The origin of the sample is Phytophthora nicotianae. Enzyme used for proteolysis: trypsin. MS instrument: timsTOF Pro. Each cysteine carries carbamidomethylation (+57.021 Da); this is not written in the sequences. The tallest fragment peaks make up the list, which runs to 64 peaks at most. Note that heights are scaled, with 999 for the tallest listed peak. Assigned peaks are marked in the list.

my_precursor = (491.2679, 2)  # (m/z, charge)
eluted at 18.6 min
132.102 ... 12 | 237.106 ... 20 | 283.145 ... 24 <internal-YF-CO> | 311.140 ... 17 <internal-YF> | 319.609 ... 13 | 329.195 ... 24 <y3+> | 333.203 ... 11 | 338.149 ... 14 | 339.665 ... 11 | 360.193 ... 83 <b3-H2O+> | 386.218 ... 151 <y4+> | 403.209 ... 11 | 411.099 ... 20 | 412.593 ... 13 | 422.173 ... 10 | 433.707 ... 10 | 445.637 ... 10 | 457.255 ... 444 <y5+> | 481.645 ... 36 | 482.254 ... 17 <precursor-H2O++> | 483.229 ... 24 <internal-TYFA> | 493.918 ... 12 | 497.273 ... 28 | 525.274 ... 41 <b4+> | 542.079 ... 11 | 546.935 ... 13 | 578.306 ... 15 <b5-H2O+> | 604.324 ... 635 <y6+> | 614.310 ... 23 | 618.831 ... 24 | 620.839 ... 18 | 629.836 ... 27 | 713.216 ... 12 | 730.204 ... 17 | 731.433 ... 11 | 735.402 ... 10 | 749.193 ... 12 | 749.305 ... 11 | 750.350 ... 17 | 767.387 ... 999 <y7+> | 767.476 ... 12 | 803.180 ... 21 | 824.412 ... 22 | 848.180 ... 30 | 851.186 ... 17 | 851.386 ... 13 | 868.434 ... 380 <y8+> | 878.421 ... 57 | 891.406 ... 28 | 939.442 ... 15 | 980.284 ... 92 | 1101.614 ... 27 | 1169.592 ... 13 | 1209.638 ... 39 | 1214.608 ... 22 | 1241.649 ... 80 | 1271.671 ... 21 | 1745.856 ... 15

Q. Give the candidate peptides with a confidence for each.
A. LTYFAGPGR (0.90)

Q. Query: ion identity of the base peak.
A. m/z 767.387, ion y7+, the last 7 residues (YFAGPGR), charge 1+.

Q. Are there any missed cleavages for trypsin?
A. Missed sites: 0.

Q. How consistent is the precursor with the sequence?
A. The calculated m/z comes out at 491.2613, for an error of +13.5 ppm.

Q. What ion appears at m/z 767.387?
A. Ion: y7+. m/z: 767.387. Corresponds to the last 7 residues (YFAGPGR), charge 1+.